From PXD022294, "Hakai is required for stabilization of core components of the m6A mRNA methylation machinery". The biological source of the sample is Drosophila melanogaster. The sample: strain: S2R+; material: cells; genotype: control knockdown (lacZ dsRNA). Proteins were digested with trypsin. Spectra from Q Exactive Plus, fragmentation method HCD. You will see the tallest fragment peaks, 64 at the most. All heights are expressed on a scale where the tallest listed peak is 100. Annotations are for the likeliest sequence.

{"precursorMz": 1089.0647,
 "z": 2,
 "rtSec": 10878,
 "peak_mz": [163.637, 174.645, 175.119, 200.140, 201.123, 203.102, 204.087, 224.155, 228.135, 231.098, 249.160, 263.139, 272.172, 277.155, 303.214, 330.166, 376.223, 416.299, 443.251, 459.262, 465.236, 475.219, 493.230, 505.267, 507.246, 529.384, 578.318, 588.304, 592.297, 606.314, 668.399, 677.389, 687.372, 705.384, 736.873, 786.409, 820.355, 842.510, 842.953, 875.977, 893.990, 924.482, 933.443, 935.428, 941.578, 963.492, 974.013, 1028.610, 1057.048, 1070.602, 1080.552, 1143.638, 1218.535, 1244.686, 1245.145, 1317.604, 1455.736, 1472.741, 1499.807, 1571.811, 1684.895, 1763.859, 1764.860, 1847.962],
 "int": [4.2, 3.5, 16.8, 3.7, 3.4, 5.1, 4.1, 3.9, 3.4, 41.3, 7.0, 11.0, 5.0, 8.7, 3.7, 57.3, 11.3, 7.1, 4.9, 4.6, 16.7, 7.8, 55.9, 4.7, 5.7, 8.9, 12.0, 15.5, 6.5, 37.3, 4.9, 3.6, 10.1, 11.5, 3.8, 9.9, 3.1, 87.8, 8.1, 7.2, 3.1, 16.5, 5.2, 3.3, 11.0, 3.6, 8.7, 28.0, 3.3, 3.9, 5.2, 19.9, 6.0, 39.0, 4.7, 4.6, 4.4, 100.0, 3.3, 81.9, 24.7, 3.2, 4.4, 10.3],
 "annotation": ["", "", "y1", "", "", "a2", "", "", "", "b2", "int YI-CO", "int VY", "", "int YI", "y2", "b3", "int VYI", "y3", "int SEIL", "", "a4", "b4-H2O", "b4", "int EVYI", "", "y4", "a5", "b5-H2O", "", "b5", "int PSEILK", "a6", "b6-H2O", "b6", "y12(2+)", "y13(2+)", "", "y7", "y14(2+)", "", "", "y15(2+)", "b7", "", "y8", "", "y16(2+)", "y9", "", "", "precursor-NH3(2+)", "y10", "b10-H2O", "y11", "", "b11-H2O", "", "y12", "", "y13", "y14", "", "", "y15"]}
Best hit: TEVYIVC[Nethylmaleimide]TDSVPSEILKR (0.99)
Matched intensity: 90%
Bonds covered: 14 of 17
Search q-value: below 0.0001
Observed mass: 2176.115 Da
Stretches of unproven order: T1-E2, P12-E14